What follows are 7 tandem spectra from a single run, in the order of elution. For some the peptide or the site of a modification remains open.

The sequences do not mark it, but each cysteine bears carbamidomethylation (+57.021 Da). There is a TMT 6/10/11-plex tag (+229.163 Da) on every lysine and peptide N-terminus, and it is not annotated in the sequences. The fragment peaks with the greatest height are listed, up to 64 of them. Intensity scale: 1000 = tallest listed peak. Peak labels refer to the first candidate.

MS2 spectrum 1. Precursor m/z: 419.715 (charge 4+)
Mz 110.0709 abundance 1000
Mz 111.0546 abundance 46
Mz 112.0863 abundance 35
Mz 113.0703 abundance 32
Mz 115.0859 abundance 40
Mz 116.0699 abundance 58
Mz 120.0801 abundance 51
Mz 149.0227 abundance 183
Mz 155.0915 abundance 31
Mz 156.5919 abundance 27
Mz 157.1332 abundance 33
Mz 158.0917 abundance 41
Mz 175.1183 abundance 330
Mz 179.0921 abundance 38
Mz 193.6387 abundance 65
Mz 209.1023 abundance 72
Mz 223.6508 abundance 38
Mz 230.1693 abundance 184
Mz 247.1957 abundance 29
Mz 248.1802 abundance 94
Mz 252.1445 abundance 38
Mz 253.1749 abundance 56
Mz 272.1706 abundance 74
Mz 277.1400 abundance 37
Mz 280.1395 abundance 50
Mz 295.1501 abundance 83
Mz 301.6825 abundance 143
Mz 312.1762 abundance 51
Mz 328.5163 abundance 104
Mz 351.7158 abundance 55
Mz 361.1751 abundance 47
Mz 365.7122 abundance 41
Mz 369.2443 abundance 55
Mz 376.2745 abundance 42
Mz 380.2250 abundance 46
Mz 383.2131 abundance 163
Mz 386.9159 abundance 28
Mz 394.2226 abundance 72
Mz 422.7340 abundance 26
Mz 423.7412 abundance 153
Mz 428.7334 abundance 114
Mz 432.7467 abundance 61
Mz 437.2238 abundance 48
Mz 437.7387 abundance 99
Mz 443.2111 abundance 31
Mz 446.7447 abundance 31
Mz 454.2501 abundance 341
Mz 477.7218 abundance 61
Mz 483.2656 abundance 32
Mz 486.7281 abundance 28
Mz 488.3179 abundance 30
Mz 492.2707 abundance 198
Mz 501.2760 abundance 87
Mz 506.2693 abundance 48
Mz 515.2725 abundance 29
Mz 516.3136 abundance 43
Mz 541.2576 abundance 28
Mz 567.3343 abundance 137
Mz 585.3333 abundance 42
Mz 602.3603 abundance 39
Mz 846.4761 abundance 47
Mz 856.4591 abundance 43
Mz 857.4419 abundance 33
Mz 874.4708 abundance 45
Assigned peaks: 175.12 = y1, 312.18 = y2, 156.59 = y2++, 383.21 = y3, 454.25 = y4, 567.33 = y5, 193.64 = b1++, 443.21 = b5++, 486.73 = b6++, 158.09 = y1-NH3, 295.15 = y2-NH3, 437.22 = y4-NH3, 516.31 = b2-NH3, 602.36 = b3-H3PO4, 301.68 = b3-H3PO4++, 365.71 = b4-H3PO4++, 394.22 = b5-H3PO4++, 874.47 = b6-H3PO4, 437.74 = b6-H3PO4++, 477.72 = b6-H2O++, 506.27 = b7-H3PO4++, 209.10 = internal AH, 280.14 = internal AAH, 110.07 = imm. H, 112.09 = imm. R-NH3, 120.08 = imm. F, 230.17 = tag ion
Best match: RFS(+79.97)QGSHLAAHR
Match probability: 99%
Other candidates: none
Formula: C66[13C]4H112N24[15N]O21P | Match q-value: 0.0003

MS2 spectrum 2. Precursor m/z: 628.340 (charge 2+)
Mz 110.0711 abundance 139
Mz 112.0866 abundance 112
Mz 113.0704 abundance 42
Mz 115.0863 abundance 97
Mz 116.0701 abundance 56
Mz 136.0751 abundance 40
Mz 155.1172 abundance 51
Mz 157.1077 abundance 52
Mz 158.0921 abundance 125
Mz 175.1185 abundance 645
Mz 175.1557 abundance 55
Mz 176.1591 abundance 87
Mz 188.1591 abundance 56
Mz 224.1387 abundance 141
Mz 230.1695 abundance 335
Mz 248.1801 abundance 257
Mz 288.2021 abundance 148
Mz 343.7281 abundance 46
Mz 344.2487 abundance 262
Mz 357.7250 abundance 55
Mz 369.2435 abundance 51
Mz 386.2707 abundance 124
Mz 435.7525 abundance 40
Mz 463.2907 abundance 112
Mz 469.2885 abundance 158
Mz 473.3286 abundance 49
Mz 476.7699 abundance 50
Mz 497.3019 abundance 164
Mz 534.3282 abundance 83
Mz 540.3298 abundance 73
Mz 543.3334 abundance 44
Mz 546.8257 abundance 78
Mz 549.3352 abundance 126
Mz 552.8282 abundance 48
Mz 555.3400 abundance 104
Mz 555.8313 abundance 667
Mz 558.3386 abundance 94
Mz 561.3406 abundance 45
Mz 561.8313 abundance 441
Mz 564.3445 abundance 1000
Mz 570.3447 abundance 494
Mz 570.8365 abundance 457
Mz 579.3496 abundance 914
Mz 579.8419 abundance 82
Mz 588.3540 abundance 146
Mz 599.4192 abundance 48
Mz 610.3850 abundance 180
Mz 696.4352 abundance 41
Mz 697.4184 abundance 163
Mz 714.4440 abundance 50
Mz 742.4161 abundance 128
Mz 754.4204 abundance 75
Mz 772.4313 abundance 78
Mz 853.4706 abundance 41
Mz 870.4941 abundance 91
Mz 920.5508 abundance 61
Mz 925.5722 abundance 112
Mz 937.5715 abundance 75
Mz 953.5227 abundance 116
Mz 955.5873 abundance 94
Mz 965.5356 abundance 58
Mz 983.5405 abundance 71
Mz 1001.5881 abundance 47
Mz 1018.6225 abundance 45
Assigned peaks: 175.12 = y1, 288.20 = y2, 386.27 = b1, 714.44 = b5, 357.73 = b5++, 157.11 = y1-H2O, 158.09 = y1-NH3, 772.43 = y8-H3PO4, 497.30 = b3-NH3, 610.39 = b4-NH3, 696.44 = b5-H2O, 697.42 = b5-NH3, 870.49 = b7-H3PO4, 435.75 = b7-H3PO4++, 579.35 = prec-H3PO4++, 112.09 = imm. R-NH3, 230.17 = tag ion
Best match: RGALSSS(+79.97)LR
Match probability: 75%
Other candidates: RGALSS(+79.97)SLR (25%)

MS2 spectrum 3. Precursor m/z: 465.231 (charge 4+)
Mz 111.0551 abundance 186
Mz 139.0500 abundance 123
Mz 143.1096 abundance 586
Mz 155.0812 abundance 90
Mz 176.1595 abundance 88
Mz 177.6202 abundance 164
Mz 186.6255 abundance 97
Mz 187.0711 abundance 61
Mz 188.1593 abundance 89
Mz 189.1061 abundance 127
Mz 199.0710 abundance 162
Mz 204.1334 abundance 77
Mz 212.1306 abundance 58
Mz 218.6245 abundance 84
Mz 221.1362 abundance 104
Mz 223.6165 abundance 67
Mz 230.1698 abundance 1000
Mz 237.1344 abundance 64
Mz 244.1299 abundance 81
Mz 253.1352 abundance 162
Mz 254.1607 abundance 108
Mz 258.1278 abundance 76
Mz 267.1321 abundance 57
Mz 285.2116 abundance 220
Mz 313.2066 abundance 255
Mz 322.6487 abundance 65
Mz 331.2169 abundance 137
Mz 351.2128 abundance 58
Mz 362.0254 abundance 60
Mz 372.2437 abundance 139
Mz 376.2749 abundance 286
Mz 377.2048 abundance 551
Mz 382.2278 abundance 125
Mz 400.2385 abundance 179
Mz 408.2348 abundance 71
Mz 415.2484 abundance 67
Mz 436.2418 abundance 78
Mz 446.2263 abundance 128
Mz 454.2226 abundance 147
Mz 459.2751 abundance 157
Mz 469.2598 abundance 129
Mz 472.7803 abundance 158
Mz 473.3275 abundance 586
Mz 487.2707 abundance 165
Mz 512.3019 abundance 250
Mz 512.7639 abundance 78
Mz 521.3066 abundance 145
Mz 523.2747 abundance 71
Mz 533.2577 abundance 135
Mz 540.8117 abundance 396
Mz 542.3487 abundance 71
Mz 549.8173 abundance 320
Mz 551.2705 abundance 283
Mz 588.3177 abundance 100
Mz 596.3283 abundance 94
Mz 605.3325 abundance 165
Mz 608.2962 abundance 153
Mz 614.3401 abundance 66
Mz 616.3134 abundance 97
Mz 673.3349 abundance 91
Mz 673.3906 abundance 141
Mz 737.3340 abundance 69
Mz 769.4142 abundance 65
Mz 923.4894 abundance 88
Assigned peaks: 376.27 = y1, 473.33 = y2, 512.76 = y6++, 377.20 = b1, 551.27 = b3, 737.33 = b5, 542.35 = y3-H3PO4, 673.39 = y4-H3PO4, 415.25 = y5-H3PO4++, 512.30 = y7-H3PO4++, 540.81 = y8-H3PO4++, 605.33 = y9-H3PO4++, 400.24 = b2-CH4SO, 446.23 = b2-H2O, 487.27 = b3-CH4SO, 533.26 = b3-H2O, 616.31 = b4-CH4SO, 673.33 = b5-CH4SO, 436.24 = a2, 523.27 = a3, 351.21 = internal PPR, 408.23 = internal GPPR, 230.17 = tag ion
Best match: M(+15.99)SSEGPPRMS(+79.97)PK
Match probability: 98%
Other candidates: none
Formula: C69[13C]8H131N18[15N]2O26PS2

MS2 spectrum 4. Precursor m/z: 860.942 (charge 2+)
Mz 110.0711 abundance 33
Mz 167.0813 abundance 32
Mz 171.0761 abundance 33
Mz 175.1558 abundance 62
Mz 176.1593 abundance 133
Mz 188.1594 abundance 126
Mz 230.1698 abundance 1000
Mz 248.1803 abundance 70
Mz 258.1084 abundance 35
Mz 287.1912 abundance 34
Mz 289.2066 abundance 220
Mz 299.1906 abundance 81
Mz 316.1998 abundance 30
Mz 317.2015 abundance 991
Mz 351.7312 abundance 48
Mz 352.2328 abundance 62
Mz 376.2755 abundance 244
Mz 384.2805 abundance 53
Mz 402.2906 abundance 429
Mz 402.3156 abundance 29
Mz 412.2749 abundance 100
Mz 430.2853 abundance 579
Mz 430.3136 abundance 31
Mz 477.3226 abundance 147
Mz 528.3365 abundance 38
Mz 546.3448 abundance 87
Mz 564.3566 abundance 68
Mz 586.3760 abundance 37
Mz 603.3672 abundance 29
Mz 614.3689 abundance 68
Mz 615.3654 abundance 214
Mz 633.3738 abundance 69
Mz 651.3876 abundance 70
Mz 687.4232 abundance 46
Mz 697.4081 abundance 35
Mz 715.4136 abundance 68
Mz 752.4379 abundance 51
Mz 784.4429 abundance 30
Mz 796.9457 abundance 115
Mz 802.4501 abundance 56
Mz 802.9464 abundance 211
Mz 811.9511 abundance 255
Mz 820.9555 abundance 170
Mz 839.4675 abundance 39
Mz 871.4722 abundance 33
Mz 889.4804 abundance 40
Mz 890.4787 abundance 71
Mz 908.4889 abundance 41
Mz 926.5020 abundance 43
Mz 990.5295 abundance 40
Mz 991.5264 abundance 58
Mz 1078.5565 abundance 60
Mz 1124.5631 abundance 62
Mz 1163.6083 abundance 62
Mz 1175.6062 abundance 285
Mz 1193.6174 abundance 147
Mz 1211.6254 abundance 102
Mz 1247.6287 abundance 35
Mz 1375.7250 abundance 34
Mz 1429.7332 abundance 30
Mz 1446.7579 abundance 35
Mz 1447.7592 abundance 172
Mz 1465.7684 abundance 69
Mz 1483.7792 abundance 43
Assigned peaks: 376.28 = y1, 477.32 = y2, 564.36 = y3, 651.39 = y4, 752.44 = y5, 839.47 = y6, 317.20 = b1, 430.29 = b2, 614.37 = b4, 715.41 = b5, 546.34 = y3-H2O, 633.37 = y4-H2O, 908.49 = y7-H3PO4, 1193.62 = y10-H3PO4, 412.27 = b2-H2O, 697.41 = b5-H2O, 784.44 = b6-H3PO4, 871.47 = b7-H3PO4, 1247.63 = b11-H3PO4, 289.21 = a1, 402.29 = a2, 586.38 = a4, 687.42 = a5, 811.95 = prec-H3PO4++, 230.17 = tag ion
Best match: SLPSTS(+79.97)STSSTK
Match probability: 30%
Other candidates: SLPSTSS(+79.97)TSSTK (25%); SLPST(+79.97)SSTSSTK (15%); SLPSTSSTS(+79.97)STK (15%)

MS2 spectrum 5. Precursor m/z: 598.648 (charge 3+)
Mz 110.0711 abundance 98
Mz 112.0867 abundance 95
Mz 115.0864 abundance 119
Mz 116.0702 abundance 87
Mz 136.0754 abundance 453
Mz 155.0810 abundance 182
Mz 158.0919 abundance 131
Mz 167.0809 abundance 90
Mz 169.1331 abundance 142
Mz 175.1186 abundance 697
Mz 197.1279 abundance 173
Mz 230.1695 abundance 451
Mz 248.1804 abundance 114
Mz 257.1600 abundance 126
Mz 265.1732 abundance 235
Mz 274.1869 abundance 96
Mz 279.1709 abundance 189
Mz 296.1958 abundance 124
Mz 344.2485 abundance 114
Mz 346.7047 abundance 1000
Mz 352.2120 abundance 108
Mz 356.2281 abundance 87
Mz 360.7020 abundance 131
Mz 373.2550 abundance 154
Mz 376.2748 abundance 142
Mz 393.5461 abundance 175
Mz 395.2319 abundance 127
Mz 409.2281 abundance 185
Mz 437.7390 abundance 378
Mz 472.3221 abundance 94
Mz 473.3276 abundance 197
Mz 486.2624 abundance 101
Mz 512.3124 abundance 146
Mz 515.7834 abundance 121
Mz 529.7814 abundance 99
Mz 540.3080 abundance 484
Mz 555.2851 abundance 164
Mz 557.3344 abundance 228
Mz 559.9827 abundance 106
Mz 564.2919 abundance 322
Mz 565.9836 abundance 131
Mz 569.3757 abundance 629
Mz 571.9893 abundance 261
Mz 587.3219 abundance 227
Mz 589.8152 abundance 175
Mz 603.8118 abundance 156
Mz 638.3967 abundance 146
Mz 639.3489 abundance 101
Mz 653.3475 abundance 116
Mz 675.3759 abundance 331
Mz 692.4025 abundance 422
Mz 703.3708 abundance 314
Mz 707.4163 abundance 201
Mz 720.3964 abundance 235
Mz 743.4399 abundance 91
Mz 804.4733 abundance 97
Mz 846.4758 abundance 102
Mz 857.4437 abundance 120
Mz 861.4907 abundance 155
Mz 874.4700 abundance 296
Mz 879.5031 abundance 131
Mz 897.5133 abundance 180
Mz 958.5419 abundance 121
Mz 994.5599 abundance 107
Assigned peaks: 175.12 = y1, 274.19 = y2, 373.26 = y3, 472.32 = y4, 569.38 = y5, 557.33 = b3, 279.17 = b3++, 720.40 = b4, 360.70 = b4++, 409.23 = b5++, 874.47 = b6, 437.74 = b6++, 486.26 = b7++, 529.78 = b8++, 158.09 = y1-NH3, 257.16 = y2-NH3, 356.23 = y3-NH3, 638.40 = y6-H3PO4, 879.50 = y9-H3PO4, 540.31 = b3-NH3, 703.37 = b4-NH3, 857.44 = b6-NH3, 564.29 = b9-H3PO4++, 692.40 = a4, 846.48 = a6, 565.98 = prec-H3PO4+++, 155.08 = internal PG, 169.13 = internal PV-CO, 197.13 = internal PV, 296.20 = internal PVV, 112.09 = imm. R-NH3, 136.08 = imm. Y, 230.17 = tag ion
Best match: RGNYPGPSS(+79.97)PVVVR
Match probability: 99%
Other candidates: none
Formula: C73[13C]4H126N22[15N]O24P | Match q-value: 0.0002

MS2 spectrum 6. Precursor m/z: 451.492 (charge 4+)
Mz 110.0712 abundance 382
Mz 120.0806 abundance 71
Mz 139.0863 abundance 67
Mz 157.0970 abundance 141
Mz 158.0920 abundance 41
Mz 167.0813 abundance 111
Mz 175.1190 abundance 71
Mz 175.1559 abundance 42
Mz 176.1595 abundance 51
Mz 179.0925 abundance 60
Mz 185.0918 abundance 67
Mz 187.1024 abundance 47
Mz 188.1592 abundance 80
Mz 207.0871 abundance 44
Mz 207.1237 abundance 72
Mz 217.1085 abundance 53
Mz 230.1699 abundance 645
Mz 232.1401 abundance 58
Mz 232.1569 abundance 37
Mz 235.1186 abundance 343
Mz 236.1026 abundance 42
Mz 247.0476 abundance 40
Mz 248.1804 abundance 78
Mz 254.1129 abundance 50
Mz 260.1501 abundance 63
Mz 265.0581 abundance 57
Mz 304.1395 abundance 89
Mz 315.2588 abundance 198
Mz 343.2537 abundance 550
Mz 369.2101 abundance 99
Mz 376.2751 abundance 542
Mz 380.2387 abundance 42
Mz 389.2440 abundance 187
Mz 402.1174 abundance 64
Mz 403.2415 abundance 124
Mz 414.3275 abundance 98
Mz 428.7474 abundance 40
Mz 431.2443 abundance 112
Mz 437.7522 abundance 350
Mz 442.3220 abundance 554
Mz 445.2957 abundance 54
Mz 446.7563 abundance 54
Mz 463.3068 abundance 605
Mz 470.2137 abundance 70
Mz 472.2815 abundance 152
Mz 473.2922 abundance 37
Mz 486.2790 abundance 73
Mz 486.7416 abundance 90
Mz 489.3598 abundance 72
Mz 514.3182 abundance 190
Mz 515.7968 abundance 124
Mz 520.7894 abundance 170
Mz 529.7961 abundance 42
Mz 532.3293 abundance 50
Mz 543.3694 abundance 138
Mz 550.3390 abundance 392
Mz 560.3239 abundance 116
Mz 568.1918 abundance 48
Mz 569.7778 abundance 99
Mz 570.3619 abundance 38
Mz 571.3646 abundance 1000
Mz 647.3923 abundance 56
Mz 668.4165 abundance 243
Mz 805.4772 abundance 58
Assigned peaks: 376.28 = y1, 463.31 = y2, 232.16 = y2++, 550.34 = y3, 647.39 = y4, 343.25 = b1, 442.32 = b2, 571.36 = b3, 668.42 = b4, 805.48 = b5, 403.24 = b5++, 486.74 = b6++, 445.30 = y2-H2O, 532.33 = y3-H2O, 437.75 = b6-H3PO4++, 486.28 = b7-H3PO4++, 529.80 = b8-H3PO4++, 569.78 = b8-H2O++, 315.26 = a1, 414.33 = a2, 543.37 = a3, 157.10 = internal PS-CO, 167.08 = internal PS-H2O, 185.09 = internal PS, 207.12 = internal PH-CO, 235.12 = internal PH, 247.05 = internal S(+79.97)P-H2O, 265.06 = internal S(+79.97)P, 402.12 = internal PHS(+79.97), 110.07 = imm. H, 230.17 = tag ion
Best match: LVEPHS(+79.97)PSPSSK
Match probability: 95%
Other candidates: none
Formula: C71[13C]8H130N17[15N]2O26P | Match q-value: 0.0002

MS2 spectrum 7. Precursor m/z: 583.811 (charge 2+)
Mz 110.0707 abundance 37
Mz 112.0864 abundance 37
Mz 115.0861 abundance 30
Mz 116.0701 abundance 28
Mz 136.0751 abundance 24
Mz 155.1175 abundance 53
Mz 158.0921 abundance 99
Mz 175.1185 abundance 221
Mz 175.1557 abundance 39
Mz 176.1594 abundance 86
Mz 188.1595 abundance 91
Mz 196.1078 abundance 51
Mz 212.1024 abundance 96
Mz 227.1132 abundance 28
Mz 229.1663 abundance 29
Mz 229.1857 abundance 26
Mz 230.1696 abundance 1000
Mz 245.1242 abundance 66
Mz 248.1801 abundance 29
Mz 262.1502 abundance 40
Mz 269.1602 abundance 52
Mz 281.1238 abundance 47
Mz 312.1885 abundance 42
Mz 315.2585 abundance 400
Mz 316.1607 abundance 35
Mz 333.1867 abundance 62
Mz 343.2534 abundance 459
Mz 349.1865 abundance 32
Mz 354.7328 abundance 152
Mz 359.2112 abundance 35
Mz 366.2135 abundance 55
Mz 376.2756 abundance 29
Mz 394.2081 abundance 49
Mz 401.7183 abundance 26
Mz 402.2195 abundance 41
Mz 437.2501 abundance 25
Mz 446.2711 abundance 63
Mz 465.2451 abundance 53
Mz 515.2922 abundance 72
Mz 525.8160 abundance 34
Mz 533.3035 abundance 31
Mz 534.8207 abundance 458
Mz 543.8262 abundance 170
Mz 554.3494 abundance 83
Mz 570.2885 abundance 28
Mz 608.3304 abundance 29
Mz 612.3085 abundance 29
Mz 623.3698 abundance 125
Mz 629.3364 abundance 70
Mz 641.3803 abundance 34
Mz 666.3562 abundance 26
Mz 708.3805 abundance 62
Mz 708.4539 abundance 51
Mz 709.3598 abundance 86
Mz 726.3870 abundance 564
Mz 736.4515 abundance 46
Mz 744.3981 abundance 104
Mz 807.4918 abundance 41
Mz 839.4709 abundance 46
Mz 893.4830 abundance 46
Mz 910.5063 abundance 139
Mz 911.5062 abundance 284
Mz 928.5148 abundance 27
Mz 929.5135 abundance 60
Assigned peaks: 175.12 = y1, 262.15 = y2, 333.19 = y3, 446.27 = y4, 343.25 = b1, 554.35 = b3, 158.09 = y1-NH3, 245.12 = y2-NH3, 316.16 = y3-NH3, 515.29 = y5-H3PO4, 629.34 = y6-H3PO4, 726.39 = y7-H3PO4, 623.37 = b4-H3PO4, 736.45 = b5-H3PO4, 807.49 = b6-H3PO4, 315.26 = a1, 534.82 = prec-H3PO4++, 212.10 = internal PN, 112.09 = imm. R-NH3, 230.17 = tag ion
Best match: LPNS(+79.97)IASR
Match probability: 99%
Other candidates: none
Formula: C44[13C]4H85N13[15N]O17P

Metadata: The sample comes from Homo sapiens. The proteins had been digested by trypsin. Spectra were acquired on Q Exactive.